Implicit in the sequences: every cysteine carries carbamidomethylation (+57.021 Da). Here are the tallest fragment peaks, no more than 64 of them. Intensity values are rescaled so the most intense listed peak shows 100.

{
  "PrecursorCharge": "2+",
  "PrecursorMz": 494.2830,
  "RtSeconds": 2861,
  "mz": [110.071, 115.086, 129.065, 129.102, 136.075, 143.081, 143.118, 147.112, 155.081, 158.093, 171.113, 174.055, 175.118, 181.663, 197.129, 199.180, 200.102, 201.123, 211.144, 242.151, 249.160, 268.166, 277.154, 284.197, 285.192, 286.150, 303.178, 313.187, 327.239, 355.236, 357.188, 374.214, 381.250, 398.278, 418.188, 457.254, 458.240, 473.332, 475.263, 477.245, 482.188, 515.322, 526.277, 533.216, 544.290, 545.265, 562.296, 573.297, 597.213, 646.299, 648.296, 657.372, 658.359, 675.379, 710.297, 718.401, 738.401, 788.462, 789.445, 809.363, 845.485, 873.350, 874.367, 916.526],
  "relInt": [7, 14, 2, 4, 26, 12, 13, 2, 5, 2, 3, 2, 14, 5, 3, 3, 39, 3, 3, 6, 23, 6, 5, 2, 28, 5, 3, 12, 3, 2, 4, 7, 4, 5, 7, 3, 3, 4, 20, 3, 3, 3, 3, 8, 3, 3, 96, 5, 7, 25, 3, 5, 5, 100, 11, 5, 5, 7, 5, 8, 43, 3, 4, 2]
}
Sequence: AAGLLSTAQR - very strong, 99%
Modifications: none
Chemical formula: C41H74N14O14
Precursor mass error: +0.6 ppm
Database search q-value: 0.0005
Source protein: Acetolactate synthase large subunit IlvG (ilvG, P9WG39)
Measured neutral mass: 986.551 Da
Fragment ions: 115.086 -> a2; 129.065 -> int(AG); 143.081 -> b2; 143.118 -> int(GL-28); 158.093 -> y1-17; 171.113 -> int(GL); 175.118 -> y1; 200.102 -> b3; 201.123 -> int(LS); 242.151 -> int(AGL); 284.197 -> int(GLL); 285.192 -> a4; 286.150 -> y2-17; 303.178 -> y2; 313.187 -> b4; 355.236 -> int(AGLL); 357.188 -> y3-17; 374.214 -> y3; 457.254 -> y4-18; 458.240 -> y4-17; 475.263 -> y4; 544.290 -> y5-18; 545.265 -> y5-17; 562.296 -> y5; 657.372 -> y6-18; 658.359 -> y6-17; 675.379 -> y6; 788.462 -> y7; 845.485 -> y8; 916.526 -> y9

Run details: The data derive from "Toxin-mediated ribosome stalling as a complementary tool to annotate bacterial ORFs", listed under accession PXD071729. The origin of the sample is Mycobacterium tuberculosis H37Rv. The protein sample was treated with trypsin for digestion. Tandem mass spectra were obtained on Orbitrap Eclipse.